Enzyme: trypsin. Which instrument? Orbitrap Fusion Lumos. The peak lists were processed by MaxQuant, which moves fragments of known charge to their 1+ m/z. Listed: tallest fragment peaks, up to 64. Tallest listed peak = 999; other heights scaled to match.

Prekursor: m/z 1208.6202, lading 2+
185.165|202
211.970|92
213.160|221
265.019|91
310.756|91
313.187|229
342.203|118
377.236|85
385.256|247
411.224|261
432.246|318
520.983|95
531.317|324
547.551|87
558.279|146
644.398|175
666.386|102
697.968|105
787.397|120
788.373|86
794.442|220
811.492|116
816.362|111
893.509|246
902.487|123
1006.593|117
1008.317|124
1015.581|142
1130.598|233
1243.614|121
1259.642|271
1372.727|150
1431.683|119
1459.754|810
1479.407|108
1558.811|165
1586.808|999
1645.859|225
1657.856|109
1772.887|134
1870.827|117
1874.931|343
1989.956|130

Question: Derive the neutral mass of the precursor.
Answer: 2415.226 Da, calculated as (m/z − 1.00728) × 2.

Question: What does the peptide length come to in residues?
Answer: Number of residues: 22.

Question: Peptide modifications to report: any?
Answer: Modifications to report: none.

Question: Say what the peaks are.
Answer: y4 at 432.246 | y5 +V at 531.317 | y6 +I at 644.398 | y8 +EE at 902.487 | y9 +L at 1015.581 | y10 +D at 1130.598 | y11 +E at 1259.642 | y12 +L at 1372.727 | y13 +S at 1459.754 | y14 +V at 1558.811 | y15 +S at 1645.859 | y17 +ND at 1874.931 | b2 +VL at 213.160 | b3 +E at 342.203 | b4-H2O at 411.224 | a2 at 185.165

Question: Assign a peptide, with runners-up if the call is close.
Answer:
* VLESINDSVSLEDLEEIVGDIK (very high, 99%)

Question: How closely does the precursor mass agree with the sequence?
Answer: Theoretical m/z 1208.6207; mass error -0.4 ppm.